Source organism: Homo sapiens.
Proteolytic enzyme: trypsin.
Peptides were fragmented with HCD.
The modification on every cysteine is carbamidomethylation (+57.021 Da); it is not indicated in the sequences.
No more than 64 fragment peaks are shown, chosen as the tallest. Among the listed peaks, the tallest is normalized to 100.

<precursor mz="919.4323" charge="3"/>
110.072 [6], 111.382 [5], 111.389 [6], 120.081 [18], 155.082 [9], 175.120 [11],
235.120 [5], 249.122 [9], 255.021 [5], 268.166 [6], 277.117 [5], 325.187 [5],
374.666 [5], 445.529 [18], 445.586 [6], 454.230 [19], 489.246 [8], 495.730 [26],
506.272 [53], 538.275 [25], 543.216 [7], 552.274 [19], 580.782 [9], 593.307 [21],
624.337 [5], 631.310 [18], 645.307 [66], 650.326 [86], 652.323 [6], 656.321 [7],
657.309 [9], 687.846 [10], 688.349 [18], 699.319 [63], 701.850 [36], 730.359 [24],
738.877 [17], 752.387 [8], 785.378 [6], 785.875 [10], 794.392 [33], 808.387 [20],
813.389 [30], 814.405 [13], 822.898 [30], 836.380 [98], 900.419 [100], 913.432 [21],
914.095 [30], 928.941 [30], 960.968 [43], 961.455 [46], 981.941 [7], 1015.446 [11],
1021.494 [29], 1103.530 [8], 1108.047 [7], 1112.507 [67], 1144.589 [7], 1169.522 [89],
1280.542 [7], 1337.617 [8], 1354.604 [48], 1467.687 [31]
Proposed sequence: FEEHRHPGLGELGQGPDSYGSPSFR [very high]
Modified residues: none | Molecular formula: C121H174N36O39 | Calculated monoisotopic mass: 2755.2739 Da | Precursor error: +0.4 ppm | Share of listed intensity explained: 79% | From protein: Nuclear receptor ROR-gamma (RORC, P51449) | Species: Homo sapiens | Neutral mass: 2755.275 Da | Stretches of unproven order: F1-E2, E3-H4, P7-G8, P22-F24
Annotation: 175.120 = y1 | 506.272 = y4 | 593.307 = y5 | 650.326 = y6 | 813.389 = y7 | 900.419 = y8 | 1015.446 = y9 | 1112.507 = y10 | 1169.522 = y11 | 1354.604 = y13 | 1467.687 = y14 | 960.968 = y19^2 | 277.117 = b2 | 543.216 = b4 | 699.319 = b5 | 836.380 = b6 | 495.730 = b8^2 | 1103.530 = b9 | 552.274 = b9^2 | 580.782 = b10^2 | 645.307 = b11^2 | 701.850 = b12^2 | 730.359 = b13^2 | 794.392 = b14^2 | 822.898 = b15^2 | 928.941 = b17^2 | 489.246 = y4-17 | 1280.542 = y12-17 | 785.378 = b14-18^2 | 785.875 = b14-17^2 | 249.122 = a2 | 808.387 = a6 | 913.432 = parent-18^3 | 155.082 = int(PG) | 235.120 = int(HP) | 268.166 = int(PGL) | 325.187 = int(PGLG) | 454.230 = int(PGLGE) | 110.072 = imm(H) | 120.081 = imm(F)